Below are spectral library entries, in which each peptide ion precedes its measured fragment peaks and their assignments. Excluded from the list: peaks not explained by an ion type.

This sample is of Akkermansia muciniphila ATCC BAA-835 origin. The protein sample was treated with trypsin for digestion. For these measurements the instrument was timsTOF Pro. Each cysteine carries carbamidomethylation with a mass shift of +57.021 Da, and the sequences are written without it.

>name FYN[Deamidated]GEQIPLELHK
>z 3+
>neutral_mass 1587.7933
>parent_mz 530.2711
#mz | Relative | ion
283.144 | 0.073 | a2+
284.172 | 0.055 | y2+
302.098 | 0.055 | internal-N[Deamidated]GE
336.116 | 0.034 | internal-YN[Deamidated]G
397.256 | 0.051 | y3+
430.155 | 0.136 | internal-N[Deamidated]GEQ
453.269 | 0.043 | internal-IPLE
526.295 | 0.088 | y4+
584.234 | 0.038 | a5+
590.328 | 0.088 | internal-PLELH
612.228 | 0.085 | b5+
639.380 | 0.113 | y5+
712.287 | 0.050 | a6+
723.259 | 0.029 | b6-NH3+
736.433 | 1.000 | y6+
740.287 | 0.192 | b6+
849.517 | 0.071 | y7+
853.372 | 0.030 | b7+
1278.665 | 0.117 | y11+
1441.726 | 0.108 | y12+
END
Estimated confidence: probable

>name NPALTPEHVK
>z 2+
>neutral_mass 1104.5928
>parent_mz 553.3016
#mz | Relative | ion
212.105 | 0.078 | b2+
266.110 | 0.096 | b3-NH3+
283.141 | 0.161 | b3+
364.162 | 0.049 | internal-PEH
379.198 | 0.068 | b4-NH3+
383.224 | 0.039 | internal-PALT
383.238 | 0.179 | y3+
396.223 | 0.121 | b4+
463.231 | 0.047 | internal-PEHV
480.247 | 0.083 | b9++
544.295 | 0.365 | precursor-H2O++
591.320 | 0.054 | y5-H2O+
609.332 | 0.781 | y5+
692.370 | 0.040 | y6-H2O+
710.380 | 0.902 | y6+
805.454 | 0.055 | y7-H2O+
823.463 | 0.575 | y7+
876.496 | 0.079 | y8-H2O+
894.503 | 0.313 | y8+
959.485 | 0.125 | b9+
973.551 | 0.103 | y9-H2O+
991.554 | 0.835 | y9+
1105.594 | 1.000 | precursor+
END
Estimated confidence: secure

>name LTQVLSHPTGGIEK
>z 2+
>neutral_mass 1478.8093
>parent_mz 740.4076
#mz | Relative | ion
325.184 | 0.030 | b3-H2O+
343.197 | 0.051 | b3+
414.272 | 0.014 | a4+
442.263 | 0.037 | b4+
555.348 | 0.028 | b5+
625.361 | 0.012 | b6-NH3+
701.380 | 0.080 | y7+
779.437 | 0.022 | b7+
838.444 | 0.026 | y8+
925.474 | 0.052 | y9+
1137.613 | 0.012 | y11+
1248.648 | 0.019 | y12-NH3+
1265.680 | 0.043 | y12+
1366.725 | 0.083 | y13+
1479.810 | 1.000 | precursor+
END
Estimated confidence: secure